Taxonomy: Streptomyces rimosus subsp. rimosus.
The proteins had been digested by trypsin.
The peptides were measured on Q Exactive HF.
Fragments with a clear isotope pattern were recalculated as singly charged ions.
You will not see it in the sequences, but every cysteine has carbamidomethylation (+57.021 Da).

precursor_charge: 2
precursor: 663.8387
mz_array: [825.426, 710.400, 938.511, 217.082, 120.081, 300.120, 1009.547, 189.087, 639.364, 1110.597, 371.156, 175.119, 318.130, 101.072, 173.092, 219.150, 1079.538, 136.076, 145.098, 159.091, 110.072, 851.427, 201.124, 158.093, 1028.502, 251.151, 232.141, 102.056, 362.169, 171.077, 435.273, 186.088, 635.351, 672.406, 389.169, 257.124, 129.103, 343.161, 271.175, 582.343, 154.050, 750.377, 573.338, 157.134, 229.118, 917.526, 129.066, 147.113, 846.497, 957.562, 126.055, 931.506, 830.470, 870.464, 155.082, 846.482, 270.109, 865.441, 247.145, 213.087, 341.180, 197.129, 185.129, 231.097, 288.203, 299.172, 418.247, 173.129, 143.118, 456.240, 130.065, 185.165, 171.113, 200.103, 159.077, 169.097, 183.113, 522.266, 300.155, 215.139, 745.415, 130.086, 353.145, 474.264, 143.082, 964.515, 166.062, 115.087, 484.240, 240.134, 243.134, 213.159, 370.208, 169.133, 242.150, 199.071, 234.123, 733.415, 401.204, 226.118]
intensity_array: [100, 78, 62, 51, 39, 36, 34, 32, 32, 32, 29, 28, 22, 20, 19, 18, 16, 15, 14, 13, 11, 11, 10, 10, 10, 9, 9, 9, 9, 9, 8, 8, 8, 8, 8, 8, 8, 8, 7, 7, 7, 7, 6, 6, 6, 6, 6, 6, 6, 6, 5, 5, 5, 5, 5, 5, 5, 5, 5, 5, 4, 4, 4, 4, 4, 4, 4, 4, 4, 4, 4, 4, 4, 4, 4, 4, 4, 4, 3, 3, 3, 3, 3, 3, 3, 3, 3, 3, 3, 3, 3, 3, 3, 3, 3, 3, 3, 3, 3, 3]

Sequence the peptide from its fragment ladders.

The precursor sits at m/z 663.8387 with charge 2+, so the neutral mass is 1325.663 Da.

From a start of water plus a proton (19.018), the y ions read from the C-terminal end:
y1 175.119: +156.101 = R
y2 288.203: +113.084 = L/I
y3 435.273: +147.070 = F
y4 582.343: +147.070 = F
y5 639.364: +57.021 = G
y6 710.400: +71.036 = A
y7 825.426: +115.026 = D
y8 938.511: +113.085 = L/I
y9 1009.547: +71.036 = A
y10 1110.597: +101.050 = T
The whole peptide (MH+) lies 216.07 above the last y ion, matching maybe D + T, or E + S; order not shown

For the b series, read from the N-terminus and start from a proton (1.007):
b2 217.082: +216.075 = maybe D + T, or E + S; order not shown
b3 318.130: +101.048 = T
b4 389.169: +71.039 = A

These steps get as far as {216.075}TALDAGFFLR, leaving the gaps open. I and L are not distinguished.

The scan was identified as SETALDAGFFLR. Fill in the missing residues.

- SE: calculated 216.075, observed 216.075
Calculated mass 1325.662 Da; observed 1325.663 Da.

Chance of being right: 99%
Identified fragments:
m/z 175.119: y1 +R
m/z 288.203: y2 +L
m/z 435.273: y3 +F
m/z 582.343: y4 +F
m/z 639.364: y5 +G
m/z 710.400: y6 +A
m/z 825.426: y7 +D
m/z 938.511: y8 +L
m/z 1009.547: y9 +A
m/z 1110.597: y10 +T
m/z 217.082: b2 +SE
m/z 318.130: b3 +T
m/z 389.169: b4 +A
m/z 158.093: y1-NH3
m/z 271.175: y2-NH3
m/z 418.247: y3-NH3
m/z 199.071: b2-H2O
m/z 300.120: b3-H2O
m/z 371.156: b4-H2O
m/z 484.240: b5-H2O
m/z 189.087: a2
m/z 101.072: internal AG-CO
m/z 129.066: internal AG
m/z 145.098: internal TA-CO
m/z 155.082: internal TA-H2O
m/z 157.134: internal AL-CO
m/z 173.092: internal TA
m/z 185.129: internal AL
m/z 201.124: internal LD-CO
m/z 213.087: internal ET-H2O
m/z 229.118: internal LD
m/z 231.097: internal ET
m/z 300.155: internal ALD
m/z 401.204: internal TALD
m/z 102.056: Imm-E
m/z 120.081: Imm-F